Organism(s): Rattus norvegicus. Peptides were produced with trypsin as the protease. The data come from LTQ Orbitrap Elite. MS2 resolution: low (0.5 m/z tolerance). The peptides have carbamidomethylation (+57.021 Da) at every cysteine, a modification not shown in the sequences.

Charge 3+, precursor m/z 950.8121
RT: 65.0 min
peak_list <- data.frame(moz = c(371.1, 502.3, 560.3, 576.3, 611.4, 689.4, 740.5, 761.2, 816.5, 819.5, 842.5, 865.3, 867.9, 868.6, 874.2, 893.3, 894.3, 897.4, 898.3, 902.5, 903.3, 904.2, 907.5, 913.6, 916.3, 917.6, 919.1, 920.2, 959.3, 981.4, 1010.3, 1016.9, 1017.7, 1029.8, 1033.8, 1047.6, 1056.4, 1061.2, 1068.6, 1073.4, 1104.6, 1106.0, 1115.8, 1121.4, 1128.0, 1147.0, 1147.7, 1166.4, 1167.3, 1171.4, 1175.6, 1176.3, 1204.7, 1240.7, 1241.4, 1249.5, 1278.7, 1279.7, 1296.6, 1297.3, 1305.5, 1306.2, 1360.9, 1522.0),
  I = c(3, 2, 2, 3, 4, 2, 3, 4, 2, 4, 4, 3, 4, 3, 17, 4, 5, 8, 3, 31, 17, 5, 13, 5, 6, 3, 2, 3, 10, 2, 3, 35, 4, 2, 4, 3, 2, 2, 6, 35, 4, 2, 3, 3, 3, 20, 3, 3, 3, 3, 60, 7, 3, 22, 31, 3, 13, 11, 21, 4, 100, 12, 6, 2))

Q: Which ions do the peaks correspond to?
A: 1305.5: y(23)²⁺, 1175.6: y(21)²⁺, 1016.9: y(18)²⁺, 1073.4: y(19)²⁺, 902.5: y(16)²⁺, 1240.7: y(22)²⁺, 1296.6: y(23)-NH3²⁺ or y(23)-H2O²⁺, 1147.0: y(20)²⁺, 874.2: y(15)²⁺, 1278.7: y(11), 907.5: y(24)-H2O³⁺ or y(24)-NH3³⁺, 1279.7: y(11)+i, 959.3: y(17)²⁺, 1068.6: y(9), 1104.6: b(10), 819.5: b(7), 611.4: y(5), 371.1: b(3), 1171.4: b(21)²⁺, 502.3: b(4), 981.4: y(8)

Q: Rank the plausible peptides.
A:
#1 LQEMGFIDIGPENKPLSLQETYEAK 0.99